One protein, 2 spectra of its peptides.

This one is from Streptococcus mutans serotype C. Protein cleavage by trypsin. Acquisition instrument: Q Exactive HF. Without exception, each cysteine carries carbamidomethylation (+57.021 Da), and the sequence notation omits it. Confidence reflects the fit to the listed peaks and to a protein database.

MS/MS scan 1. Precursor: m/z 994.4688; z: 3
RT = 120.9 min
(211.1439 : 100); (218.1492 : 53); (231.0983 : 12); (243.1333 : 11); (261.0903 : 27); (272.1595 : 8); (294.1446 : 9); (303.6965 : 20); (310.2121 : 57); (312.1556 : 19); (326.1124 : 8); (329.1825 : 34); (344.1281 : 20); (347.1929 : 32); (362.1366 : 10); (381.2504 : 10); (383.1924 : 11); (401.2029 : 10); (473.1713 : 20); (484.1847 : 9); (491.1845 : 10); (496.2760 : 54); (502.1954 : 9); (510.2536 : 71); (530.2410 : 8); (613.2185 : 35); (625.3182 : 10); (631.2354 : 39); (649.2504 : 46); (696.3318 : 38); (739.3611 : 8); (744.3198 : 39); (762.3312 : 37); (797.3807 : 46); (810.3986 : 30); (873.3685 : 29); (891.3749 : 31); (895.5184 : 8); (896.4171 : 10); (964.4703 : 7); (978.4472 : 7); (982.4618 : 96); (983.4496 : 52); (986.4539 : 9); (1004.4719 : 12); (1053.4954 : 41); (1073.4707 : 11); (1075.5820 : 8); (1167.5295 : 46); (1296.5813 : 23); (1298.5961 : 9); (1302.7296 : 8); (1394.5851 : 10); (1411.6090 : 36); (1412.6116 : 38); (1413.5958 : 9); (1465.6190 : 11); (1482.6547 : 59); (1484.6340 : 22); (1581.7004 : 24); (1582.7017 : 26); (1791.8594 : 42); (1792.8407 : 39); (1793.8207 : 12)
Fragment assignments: 211.1439: int(PL); 218.1492: y2; 231.0983: b2; 243.1333: int(IE); 261.0903: int(ME); 272.1595: int(SAI); 310.2121: int(VPL); 329.1825: y3-H2O; 344.1281: b3-H2O; 347.1929: y3; 362.1366: b3; 381.2504: int(PLVA); 401.2029: int(ESAI); 473.1713: b4-H2O; 491.1845: b4; 496.2760: int(PLVAD); 510.2536: y4; 625.3182: int(PLVADE); 631.2354: b6-H2O; 649.2504: b6; 696.3318: y5; 744.3198: b7-H2O; 762.3312: b7; 797.3807: y6; 873.3685: b8-H2O; 891.3749: b8; 896.4171: y16^2; 982.4618: y8; 986.4539: b9-H2O; 1004.4719: b9; 1053.4954: y9; 1073.4707: b10-H2O; 1167.5295: y10; 1296.5813: y11; 1394.5851: y12-NH3; 1411.6090: y12; 1412.6116: y12+i; 1465.6190: y13-NH3; 1482.6547: y13; 1581.7004: y14; 1582.7017: y14+i; 1791.8594: y16
Shortlist:
1) ETMESAIELSVPLVADENAGQTWYEAK, 90%

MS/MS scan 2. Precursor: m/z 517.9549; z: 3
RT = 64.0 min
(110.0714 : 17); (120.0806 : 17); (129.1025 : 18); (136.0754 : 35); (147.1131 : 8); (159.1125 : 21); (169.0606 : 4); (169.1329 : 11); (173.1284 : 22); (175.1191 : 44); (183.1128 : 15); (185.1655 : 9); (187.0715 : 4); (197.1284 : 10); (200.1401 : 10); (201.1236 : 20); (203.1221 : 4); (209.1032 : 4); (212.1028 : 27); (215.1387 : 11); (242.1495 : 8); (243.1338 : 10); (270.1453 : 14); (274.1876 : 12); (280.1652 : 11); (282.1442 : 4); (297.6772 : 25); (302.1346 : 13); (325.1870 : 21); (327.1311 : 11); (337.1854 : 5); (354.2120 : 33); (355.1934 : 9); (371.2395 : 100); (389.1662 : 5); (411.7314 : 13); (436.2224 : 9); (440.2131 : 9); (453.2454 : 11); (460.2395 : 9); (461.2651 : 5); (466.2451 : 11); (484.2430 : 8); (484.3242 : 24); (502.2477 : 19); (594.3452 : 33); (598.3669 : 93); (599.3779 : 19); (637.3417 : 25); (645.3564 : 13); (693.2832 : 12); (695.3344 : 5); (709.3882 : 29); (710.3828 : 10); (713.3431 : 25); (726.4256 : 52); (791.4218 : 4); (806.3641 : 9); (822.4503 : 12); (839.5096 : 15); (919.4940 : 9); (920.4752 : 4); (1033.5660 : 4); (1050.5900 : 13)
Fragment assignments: 169.1329: int(PV-CO); 173.1284: a2; 175.1191: y1; 183.1128: b2-H2O; 197.1284: int(PV); 201.1236: b2; 212.1028: int(PN); 242.1495: int(LQ); 270.1453: b3-H2O; 274.1876: y2; 302.1346: int(SVD); 325.1870: int(PNL); 327.1311: int(DPN); 354.2120: y3-NH3; 371.2395: y3; 389.1662: int(SSVD); 440.2131: int(DPNL); 453.2454: int(PNLQ); 484.2430: b5-H2O; 484.3242: y4; 502.2477: b5; 598.3669: y5; 695.3344: b7-H2O; 713.3431: b7; 726.4256: y6; 839.5096: y7
Shortlist:
1) LSSVDPNLQNIPVR, 99%

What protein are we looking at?
DNA polymerase I (polA, A0AAX1K1A8).

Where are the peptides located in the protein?
LSSVDPNLQNIPVR (617-630), ETMESAIELSVPLVADENAGQTWYEAK (852-878).

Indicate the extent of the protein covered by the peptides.
41 of 878 amino acid residues (5%).